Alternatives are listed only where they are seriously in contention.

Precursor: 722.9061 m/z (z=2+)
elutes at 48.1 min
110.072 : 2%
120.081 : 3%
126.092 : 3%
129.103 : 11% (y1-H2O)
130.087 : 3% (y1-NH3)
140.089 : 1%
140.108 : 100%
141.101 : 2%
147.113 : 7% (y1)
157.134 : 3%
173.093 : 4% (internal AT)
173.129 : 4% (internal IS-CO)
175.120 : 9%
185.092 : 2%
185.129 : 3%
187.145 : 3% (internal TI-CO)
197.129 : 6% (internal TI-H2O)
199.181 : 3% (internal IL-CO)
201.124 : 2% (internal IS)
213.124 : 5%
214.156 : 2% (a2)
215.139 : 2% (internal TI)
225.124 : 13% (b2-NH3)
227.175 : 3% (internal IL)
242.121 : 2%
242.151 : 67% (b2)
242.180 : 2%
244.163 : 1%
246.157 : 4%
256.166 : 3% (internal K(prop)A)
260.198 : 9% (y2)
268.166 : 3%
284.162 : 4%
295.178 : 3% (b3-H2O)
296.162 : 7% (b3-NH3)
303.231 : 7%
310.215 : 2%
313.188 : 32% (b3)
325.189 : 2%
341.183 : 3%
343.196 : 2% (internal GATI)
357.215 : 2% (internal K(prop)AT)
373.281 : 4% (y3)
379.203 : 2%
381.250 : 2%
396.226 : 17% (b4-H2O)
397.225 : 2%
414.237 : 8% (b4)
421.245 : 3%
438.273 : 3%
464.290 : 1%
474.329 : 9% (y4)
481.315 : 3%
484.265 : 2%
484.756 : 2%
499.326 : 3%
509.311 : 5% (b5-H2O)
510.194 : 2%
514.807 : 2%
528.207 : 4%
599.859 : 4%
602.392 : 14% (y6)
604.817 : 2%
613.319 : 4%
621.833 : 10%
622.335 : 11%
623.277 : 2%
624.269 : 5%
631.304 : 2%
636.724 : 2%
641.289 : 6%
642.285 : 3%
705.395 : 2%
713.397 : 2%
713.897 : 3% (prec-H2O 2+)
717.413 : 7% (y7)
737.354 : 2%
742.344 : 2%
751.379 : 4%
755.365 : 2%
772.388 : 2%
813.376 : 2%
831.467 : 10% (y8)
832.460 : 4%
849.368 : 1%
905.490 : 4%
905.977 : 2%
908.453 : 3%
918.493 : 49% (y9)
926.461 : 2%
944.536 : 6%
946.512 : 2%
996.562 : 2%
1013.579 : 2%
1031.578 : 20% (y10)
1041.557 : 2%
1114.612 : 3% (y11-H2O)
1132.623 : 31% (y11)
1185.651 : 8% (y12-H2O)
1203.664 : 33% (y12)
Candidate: GK(prop)ATISNDGATILK (0.90)
Molecular formula: C62H109N17O22; From protein: T-complex protein 1 subunit eta (CCT7, Q99832); Precursor neutral mass: 1443.798 Da; Residues whose order the peaks leave open: G1-K2, G9-A10

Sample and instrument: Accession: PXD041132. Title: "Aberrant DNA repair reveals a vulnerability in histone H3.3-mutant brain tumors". This sample is of Homo sapiens origin. The sample: strain: U2OS; material: cells (histone gel bands from total extract). Peptides were produced with trypsin as the protease. Instrument = Q Exactive HF; fragmentation = HCD.